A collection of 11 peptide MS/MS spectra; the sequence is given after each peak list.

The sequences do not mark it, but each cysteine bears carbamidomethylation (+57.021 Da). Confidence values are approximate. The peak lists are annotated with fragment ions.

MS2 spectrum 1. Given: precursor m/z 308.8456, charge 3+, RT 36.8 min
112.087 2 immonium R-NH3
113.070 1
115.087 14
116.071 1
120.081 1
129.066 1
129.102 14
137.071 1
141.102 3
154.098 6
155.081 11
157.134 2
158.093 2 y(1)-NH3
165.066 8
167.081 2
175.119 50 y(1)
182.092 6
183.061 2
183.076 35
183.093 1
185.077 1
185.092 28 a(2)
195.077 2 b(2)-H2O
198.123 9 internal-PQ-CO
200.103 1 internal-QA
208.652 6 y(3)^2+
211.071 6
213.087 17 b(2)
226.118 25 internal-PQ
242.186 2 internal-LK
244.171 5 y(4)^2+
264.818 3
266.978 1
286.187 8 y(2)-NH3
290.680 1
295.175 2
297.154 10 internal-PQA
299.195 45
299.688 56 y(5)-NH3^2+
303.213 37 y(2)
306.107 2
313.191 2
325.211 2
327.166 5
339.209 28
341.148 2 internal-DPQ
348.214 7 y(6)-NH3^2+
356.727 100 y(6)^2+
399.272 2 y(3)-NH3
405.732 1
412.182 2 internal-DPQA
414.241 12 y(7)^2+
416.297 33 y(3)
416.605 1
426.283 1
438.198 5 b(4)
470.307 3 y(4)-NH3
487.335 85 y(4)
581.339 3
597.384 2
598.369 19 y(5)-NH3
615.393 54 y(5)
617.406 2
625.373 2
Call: PDPQALKR (prob. 99%)
Error: -4.2 ppm
Explained intensity: 72%
Protein: Progranulin (GRN, P28799)

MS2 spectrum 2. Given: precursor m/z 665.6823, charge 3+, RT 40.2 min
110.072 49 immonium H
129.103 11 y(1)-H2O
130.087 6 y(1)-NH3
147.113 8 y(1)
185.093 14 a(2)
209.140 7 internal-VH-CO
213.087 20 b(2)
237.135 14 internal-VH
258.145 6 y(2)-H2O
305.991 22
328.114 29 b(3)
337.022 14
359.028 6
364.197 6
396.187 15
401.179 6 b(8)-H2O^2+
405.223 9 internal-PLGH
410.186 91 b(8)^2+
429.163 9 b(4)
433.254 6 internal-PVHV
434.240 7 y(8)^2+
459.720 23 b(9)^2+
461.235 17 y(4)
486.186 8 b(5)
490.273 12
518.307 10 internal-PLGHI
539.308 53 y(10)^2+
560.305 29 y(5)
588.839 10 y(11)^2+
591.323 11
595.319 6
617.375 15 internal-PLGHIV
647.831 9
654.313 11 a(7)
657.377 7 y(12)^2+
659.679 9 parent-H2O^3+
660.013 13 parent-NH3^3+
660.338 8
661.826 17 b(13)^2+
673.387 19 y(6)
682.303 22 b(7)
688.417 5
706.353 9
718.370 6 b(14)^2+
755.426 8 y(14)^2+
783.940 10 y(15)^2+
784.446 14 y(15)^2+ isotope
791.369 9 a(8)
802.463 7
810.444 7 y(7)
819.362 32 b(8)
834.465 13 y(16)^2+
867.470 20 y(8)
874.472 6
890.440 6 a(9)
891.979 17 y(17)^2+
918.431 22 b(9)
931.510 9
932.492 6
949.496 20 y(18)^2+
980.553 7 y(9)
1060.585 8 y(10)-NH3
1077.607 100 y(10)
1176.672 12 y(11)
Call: PDDTGPVHVPLGHIVANEK (prob. 99%)
Error: +1.5 ppm
Explained intensity: 85%
Protein: Fanconi anemia core complex-associated protein 24 (FAAP24, Q9BTP7)

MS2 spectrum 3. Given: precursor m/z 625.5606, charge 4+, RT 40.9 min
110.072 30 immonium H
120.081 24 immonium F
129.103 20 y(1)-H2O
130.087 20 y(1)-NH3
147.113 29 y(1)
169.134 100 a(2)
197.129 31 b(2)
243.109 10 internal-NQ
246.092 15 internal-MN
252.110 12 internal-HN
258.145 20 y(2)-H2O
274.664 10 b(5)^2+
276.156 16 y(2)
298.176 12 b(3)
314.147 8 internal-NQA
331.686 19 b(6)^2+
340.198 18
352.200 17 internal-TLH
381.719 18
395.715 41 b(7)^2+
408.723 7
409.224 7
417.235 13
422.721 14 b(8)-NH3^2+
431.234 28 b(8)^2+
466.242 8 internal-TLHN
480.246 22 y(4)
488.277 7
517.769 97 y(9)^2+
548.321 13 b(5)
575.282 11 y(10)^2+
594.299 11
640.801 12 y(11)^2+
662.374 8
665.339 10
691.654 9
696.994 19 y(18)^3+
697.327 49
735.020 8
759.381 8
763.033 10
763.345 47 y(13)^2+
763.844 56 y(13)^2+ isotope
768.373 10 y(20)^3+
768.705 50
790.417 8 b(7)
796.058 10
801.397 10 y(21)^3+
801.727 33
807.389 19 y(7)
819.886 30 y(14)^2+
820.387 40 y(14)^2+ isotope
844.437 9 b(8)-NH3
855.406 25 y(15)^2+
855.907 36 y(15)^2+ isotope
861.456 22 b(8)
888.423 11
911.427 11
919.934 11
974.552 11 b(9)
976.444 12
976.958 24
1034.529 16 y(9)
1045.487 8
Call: PVTLHNQALMNMDARPTEGFEK (prob. 99%)
Error: +3.5 ppm
Explained intensity: 74%

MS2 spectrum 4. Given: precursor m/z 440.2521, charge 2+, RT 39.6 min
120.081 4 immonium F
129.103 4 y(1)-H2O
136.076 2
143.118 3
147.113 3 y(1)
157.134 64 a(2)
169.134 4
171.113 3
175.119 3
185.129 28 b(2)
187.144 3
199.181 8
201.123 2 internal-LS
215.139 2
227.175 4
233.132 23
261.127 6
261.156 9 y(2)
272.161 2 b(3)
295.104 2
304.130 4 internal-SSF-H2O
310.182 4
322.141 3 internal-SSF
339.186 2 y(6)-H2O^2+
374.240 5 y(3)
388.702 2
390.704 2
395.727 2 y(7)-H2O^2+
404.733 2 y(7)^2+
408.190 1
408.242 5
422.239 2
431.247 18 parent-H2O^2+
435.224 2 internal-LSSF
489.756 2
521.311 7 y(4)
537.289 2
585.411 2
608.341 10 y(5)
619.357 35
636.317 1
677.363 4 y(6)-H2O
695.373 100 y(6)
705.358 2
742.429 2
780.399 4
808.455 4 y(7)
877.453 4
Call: ALSSFLNK (prob. 99%)
Error: +4.0 ppm
Explained intensity: 68%
Protein: Lysophospholipase-like protein 1 (LYPLAL1, Q5VWZ2)

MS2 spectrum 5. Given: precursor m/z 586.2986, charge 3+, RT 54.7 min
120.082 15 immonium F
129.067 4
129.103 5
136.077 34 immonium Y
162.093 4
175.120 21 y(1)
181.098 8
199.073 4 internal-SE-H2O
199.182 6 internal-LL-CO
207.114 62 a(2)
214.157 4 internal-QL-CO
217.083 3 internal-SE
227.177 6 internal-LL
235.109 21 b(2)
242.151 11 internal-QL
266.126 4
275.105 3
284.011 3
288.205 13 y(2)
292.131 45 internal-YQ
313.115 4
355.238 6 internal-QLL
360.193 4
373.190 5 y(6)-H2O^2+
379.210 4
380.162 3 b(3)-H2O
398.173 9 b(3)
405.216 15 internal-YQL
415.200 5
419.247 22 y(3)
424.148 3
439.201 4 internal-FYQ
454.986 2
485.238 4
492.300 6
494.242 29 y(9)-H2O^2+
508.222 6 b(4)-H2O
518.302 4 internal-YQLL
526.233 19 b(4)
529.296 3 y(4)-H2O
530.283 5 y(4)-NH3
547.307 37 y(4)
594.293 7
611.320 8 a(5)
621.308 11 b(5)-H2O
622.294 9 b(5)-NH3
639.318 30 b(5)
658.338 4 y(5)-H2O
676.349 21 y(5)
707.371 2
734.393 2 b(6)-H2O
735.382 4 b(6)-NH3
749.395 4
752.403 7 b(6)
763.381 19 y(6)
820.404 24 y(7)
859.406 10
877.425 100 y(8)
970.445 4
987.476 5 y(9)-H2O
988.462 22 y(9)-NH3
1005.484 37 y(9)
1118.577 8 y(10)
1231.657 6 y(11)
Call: SFYQLLQGGSEQMLR (prob. 99%)
Error: +7.1 ppm
Explained intensity: 89%
Protein: Unconventional myosin-Id (MYO1D, O94832)

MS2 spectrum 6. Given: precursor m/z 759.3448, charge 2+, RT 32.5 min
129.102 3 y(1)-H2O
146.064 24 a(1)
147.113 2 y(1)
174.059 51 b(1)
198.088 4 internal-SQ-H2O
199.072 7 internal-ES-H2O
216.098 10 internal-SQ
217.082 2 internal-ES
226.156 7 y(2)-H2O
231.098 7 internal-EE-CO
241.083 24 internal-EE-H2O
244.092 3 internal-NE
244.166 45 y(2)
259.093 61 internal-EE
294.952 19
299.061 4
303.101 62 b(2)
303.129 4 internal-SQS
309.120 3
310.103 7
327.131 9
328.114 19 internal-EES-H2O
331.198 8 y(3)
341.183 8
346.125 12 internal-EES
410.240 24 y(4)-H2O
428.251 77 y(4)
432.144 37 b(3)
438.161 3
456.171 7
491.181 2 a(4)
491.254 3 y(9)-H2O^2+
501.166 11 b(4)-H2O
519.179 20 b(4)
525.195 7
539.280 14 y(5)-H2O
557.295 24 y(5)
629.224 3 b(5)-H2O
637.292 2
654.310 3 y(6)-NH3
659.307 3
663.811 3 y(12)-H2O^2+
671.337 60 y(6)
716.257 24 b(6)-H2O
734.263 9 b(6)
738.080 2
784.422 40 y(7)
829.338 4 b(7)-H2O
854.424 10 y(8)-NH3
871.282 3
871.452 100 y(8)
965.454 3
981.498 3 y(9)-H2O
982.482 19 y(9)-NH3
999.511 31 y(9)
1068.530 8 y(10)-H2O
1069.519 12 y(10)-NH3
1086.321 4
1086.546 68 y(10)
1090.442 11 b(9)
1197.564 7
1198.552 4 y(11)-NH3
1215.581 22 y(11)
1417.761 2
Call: (ac)-MEESQSLNEPSPK (prob. 99%)
Error: +2.3 ppm
Explained intensity: 92%
Protein: LON peptidase N-terminal domain and RING finger protein 1 (LONRF1, Q17RB8)

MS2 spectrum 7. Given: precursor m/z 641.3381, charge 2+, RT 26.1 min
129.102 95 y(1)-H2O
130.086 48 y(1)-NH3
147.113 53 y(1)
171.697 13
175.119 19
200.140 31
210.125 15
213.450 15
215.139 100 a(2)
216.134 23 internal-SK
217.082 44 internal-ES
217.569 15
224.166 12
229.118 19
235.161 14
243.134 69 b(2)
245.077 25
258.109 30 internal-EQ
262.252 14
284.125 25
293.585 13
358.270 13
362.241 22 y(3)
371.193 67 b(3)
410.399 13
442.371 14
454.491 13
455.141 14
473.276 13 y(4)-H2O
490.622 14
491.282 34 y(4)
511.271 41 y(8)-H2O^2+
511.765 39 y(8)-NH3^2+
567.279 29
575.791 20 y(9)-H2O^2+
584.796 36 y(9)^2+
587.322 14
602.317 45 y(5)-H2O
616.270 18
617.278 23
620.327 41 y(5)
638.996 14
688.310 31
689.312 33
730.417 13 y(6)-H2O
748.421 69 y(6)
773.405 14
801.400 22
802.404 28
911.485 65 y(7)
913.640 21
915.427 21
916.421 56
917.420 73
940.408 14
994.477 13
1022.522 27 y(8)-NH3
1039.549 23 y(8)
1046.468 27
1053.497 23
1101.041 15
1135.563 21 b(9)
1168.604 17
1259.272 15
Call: LEQYKEESKK (prob. 99%)
Error: +0.3 ppm
Explained intensity: 56%
Protein: Heterogeneous nuclear ribonucleoprotein U (HNRNPU, Q00839)

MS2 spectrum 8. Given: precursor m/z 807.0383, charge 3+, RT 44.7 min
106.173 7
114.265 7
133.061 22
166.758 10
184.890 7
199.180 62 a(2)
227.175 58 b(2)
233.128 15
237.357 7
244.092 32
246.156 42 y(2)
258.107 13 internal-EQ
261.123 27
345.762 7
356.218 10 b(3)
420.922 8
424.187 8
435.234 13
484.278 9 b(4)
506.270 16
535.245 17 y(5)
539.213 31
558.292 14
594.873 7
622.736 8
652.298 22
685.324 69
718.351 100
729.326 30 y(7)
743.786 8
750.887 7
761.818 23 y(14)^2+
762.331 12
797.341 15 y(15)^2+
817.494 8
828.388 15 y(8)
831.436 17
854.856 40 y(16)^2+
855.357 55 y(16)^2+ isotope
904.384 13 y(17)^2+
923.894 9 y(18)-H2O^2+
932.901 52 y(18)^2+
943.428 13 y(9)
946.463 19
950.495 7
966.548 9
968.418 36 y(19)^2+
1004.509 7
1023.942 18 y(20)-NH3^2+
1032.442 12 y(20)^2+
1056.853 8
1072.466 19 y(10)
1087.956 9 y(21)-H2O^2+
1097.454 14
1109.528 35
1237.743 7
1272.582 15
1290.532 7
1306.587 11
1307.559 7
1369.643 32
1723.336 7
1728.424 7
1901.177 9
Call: LLEQAGVDASESFEDVGHSSDAR (prob. 99%)
Error: -0.2 ppm
Explained intensity: 45%
Protein: Cytochrome b5 type B (CYB5B, O43169)

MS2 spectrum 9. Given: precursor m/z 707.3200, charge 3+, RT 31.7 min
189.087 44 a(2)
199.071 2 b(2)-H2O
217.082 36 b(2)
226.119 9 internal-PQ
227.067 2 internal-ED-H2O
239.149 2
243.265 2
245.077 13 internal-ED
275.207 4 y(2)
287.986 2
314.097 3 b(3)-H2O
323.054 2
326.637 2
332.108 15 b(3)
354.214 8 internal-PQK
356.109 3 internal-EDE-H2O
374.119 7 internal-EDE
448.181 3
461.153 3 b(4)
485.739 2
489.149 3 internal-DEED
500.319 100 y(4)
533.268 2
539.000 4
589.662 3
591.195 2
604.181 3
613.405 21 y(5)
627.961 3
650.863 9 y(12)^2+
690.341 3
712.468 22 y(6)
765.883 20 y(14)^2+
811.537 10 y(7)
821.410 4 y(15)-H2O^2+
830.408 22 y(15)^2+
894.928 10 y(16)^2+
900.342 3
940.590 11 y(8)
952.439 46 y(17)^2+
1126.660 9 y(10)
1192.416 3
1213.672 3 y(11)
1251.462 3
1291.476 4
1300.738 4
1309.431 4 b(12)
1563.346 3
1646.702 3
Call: SEDEEDDSSGEEVVIPQKK (prob. 99%)
Error: -2.8 ppm
Explained intensity: 89%
Protein: Nucleolin (NCL, P19338)

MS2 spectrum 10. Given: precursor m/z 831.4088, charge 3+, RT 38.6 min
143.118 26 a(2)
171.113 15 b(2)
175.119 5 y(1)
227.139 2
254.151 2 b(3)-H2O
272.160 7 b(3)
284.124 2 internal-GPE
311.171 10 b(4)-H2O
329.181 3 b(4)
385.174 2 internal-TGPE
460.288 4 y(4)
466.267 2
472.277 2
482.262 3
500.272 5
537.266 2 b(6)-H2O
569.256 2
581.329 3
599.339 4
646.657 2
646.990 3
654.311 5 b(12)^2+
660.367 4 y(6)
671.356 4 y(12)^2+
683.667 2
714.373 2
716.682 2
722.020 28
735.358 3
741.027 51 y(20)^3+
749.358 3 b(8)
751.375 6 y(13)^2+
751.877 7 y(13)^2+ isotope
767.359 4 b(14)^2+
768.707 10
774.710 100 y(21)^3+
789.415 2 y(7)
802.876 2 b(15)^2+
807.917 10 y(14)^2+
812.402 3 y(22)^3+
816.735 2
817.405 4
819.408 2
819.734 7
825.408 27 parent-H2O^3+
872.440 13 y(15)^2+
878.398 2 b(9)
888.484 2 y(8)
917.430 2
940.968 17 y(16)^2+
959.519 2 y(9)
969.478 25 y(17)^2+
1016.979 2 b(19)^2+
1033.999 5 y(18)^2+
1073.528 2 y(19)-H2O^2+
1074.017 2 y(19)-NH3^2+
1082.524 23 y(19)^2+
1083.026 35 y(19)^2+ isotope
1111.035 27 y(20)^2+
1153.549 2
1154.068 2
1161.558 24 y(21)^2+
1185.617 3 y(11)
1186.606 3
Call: GITGPEGHELCRPEAVEAEATLR (prob. 99%)
Error: -3.2 ppm
Explained intensity: 84%
Protein: Dihydropyrimidinase (DPYS, Q14117)

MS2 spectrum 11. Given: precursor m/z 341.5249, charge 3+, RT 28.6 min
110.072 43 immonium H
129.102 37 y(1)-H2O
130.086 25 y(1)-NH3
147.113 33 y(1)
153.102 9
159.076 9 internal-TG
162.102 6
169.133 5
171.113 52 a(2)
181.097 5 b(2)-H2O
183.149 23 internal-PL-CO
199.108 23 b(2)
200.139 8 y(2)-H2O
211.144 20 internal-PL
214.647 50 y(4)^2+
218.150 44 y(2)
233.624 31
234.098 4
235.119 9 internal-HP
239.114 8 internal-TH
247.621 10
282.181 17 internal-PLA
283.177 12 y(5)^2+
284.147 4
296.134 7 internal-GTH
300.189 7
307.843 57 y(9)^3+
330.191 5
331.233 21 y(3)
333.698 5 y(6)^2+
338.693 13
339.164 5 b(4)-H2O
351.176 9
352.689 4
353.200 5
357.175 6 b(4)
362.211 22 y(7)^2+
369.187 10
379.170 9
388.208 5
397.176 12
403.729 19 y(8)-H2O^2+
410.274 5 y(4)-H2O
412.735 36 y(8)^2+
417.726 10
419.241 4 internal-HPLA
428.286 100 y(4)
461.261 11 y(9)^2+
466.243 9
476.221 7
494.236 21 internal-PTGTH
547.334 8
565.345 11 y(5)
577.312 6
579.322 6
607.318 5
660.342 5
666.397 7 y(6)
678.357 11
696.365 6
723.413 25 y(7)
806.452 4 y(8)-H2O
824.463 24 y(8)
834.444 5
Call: TPTGTHPLAK (prob. 99%)
Error: -2.7 ppm
Explained intensity: 78%
Protein: Progranulin (GRN, P28799)

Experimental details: The sample comes from Homo sapiens. The fragmentation method was HCD.